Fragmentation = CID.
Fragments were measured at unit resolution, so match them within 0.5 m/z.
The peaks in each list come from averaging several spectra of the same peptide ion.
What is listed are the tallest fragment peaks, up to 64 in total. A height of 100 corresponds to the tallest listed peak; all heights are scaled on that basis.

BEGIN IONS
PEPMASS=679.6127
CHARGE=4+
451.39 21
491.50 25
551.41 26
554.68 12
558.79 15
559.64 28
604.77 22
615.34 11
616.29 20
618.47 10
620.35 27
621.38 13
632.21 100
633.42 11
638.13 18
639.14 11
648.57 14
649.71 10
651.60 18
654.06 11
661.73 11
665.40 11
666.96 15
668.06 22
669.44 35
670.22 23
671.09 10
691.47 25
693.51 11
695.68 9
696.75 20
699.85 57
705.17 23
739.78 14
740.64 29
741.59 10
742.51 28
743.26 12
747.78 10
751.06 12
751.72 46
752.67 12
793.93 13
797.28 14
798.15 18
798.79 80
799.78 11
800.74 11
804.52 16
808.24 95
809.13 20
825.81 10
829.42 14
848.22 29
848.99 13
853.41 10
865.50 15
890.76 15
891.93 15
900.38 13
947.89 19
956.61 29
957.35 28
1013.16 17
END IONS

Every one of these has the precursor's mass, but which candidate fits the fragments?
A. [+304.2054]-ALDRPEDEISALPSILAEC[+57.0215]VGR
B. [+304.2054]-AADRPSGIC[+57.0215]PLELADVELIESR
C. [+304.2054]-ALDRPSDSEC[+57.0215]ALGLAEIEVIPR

A, [+304.2054]-ALDRPEDEISALPSILAEC[+57.0215]VGR.

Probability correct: 99%
Marked peaks: 491.50 is y4+; 620.35 is y5+; 621.38 is y5+ 13C; 691.47 is y6+; 751.72 is b11++; 804.52 is y7+; 808.24 is y15++ or b12++; 900.38 is b14++